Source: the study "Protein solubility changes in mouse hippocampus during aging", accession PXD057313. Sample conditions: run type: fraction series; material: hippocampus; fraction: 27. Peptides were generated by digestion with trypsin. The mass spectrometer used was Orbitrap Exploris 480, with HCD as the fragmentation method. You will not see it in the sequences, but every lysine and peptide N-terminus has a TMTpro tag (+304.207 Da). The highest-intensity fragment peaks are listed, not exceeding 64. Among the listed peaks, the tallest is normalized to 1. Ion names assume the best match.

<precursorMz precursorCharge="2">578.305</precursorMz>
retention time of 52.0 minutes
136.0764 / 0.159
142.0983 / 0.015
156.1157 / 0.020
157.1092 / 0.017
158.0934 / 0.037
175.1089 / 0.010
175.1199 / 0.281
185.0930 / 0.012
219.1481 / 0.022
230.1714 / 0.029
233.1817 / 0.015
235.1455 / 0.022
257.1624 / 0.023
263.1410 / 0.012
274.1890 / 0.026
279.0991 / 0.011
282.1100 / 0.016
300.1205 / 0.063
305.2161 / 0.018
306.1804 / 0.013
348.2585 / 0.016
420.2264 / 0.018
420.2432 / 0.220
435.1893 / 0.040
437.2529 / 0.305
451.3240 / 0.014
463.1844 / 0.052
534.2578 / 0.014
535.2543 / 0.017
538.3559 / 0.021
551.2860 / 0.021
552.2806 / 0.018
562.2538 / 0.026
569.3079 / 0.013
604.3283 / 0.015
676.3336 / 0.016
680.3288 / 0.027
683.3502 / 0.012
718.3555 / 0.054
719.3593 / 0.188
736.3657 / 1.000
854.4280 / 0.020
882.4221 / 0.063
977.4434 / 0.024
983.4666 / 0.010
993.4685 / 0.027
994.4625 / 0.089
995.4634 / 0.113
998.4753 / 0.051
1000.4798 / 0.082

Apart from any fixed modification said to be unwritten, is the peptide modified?
None to report.

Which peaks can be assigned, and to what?
175.1199: y1 +R
274.1890: y2 +V
437.2529: y3 +Y
552.2806: y4 +D
736.3657: y6 +PS
420.2432: b1 +D
604.3283: b3 +PS
719.3593: b4 +D
882.4221: b5 +Y
157.1092: y1-H2O
158.0934: y1-NH3
257.1624: y2-NH3
420.2264: y3-NH3
535.2543: y4-NH3
718.3555: y6-H2O
854.4280: a5
185.0930: int(PS)
235.1455: int(YV-CO)
263.1410: int(YV)
279.0991: int(DY)
282.1100: int(PSD-H2O)
300.1205: int(PSD)
463.1844: int(PSDY)
562.2538: int(PSDYV)
136.0764: Y immonium
305.2161: intact tag

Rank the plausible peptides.
  DPSDYVR (99%)

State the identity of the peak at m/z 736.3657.
Peak at m/z 736.3657, assigned y6: the last 6 residues (PSDYVR), charge 1+.

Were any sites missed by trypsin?
Zero.